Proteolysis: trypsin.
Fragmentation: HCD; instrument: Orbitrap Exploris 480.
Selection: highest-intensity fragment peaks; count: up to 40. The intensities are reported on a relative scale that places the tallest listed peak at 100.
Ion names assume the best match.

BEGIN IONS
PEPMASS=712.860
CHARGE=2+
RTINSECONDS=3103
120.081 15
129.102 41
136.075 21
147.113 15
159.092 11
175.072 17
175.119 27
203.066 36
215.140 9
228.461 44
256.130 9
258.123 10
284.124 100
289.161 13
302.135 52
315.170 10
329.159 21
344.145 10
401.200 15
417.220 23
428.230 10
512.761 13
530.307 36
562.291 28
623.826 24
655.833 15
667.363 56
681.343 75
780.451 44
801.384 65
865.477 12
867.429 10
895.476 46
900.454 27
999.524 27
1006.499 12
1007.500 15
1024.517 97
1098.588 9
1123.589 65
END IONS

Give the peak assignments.
175.119 = y1 +R | 289.161 = y2 +N | 417.220 = y3 +Q | 530.307 = y4 +L | 667.363 = y5 +H | 780.451 = y6 +L | 895.476 = y7 +D | 1024.517 = y8 +E | 512.761 = y8^2+ | 1123.589 = y9 +V | 562.291 = y9^2+ | 203.066 = b2 +DS | 302.135 = b3 +V | 401.200 = b4 +V | 1006.499 = y8-H2O | 1007.500 = y8-NH3 | 284.124 = b3-H2O | 175.072 = a2 | 344.145 = VED internal

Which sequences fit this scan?
DSVVEDLHLQNR, 0.99